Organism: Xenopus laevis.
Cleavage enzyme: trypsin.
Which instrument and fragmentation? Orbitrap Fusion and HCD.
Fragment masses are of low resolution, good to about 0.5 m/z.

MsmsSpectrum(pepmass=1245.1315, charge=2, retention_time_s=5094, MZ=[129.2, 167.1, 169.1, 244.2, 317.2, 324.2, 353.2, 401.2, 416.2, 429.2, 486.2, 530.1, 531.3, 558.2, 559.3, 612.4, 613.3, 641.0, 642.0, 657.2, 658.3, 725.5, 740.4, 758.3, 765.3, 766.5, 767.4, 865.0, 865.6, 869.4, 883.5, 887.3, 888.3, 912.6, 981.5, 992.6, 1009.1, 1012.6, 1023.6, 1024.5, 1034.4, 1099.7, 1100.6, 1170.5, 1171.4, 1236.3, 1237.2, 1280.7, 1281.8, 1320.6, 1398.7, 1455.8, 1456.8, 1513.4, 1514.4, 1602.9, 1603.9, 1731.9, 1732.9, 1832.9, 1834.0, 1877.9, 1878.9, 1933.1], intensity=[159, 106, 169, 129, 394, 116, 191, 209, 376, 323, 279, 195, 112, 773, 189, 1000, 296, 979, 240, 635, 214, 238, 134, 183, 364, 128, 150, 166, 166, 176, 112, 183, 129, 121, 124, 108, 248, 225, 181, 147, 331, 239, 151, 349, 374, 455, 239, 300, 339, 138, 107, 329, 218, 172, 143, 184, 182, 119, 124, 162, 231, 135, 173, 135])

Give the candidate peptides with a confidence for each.
SFGHEVTEFGLDASTGELPVVGIK, probability 0.99

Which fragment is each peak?
y3 = 317.2; y4 = 416.2; y6 = 612.4; y7 = 725.5; y10 = 1012.6; y12 = 1170.5; y14 = 1398.7; y15 = 1455.8; y16 = 1602.9; y17 = 1731.9; y18 = 1832.9; b4 = 429.2; b5 = 558.2; b6 = 657.2; b7 = 758.3; b8 = 887.3; b9 = 1034.4; b18 = 1877.9; b7-H2O = 740.4; b8-H2O = 869.4; a4 = 401.2; a5 = 530.1; y11 or y21++ = 1099.7; p-H2O++ = 1236.3; b5 isotope = 559.3; y6 isotope = 613.3; b6 isotope = 658.3; b8 isotope = 888.3; y15 isotope = 1456.8; y16 isotope = 1603.9; y17 isotope = 1732.9; b18 isotope = 1878.9